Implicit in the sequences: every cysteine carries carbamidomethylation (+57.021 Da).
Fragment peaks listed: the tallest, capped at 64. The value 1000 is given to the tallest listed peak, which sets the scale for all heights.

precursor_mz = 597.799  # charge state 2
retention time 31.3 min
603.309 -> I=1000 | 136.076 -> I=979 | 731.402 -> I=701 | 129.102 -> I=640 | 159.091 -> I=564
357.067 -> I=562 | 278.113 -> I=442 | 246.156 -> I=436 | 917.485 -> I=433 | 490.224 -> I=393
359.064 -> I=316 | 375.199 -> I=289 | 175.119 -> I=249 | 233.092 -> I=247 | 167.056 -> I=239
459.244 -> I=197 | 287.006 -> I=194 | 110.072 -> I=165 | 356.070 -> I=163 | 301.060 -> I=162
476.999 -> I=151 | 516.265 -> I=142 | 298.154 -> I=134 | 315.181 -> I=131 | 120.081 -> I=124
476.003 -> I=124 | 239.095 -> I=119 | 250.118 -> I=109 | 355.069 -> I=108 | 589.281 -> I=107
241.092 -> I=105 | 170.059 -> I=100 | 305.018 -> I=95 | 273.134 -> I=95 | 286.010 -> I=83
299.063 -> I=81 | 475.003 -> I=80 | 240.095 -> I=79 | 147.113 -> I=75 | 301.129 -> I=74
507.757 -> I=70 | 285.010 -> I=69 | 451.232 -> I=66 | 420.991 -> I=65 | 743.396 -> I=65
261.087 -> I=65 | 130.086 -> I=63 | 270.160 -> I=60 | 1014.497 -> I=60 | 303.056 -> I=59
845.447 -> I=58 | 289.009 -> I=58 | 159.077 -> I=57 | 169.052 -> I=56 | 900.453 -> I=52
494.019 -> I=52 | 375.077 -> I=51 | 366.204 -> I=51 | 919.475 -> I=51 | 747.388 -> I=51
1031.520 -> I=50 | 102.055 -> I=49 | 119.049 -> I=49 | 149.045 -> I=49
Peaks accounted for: y1+ 175.119 | y2+ 246.156 | y3+ 375.199 | y4+ 490.224 | y5+ 603.309 | y6+ 731.402 | y6++ 366.204 | y7+ 917.485 | y7++ 459.244 | y8+ 1031.520 | y8++ 516.265 | b2+ 278.113 | y7-NH3+ 900.453 | y8-NH3+ 1014.497 | y8-NH3++ 507.757 | b2-NH3+ 261.087 | a2+ 250.118 | p-NH3++ 589.281 | NW-CO internal 273.134 | NW internal 301.129 | WK internal 315.181 | immonium E 102.055 | immonium Y 136.076 | immonium W 159.091
Likeliest peptide: YNWKLDEAR
Probability: 0.99
Elemental formula: C54H79N15O16; Matched intensity: 57%; Bond coverage: 8 of 8; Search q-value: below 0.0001; Protein match: Phenylalanine--tRNA ligase alpha subunit (FARSA, Q9Y285); Position in protein: 312-320; Species: Homo sapiens; Measured neutral mass: 1193.583 Da

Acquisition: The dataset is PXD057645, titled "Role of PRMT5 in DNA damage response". This sample is of Homo sapiens origin. Experimental condition: treatment: untreated. Proteins were digested with trypsin. Measured on Orbitrap Exploris 240 (HCD).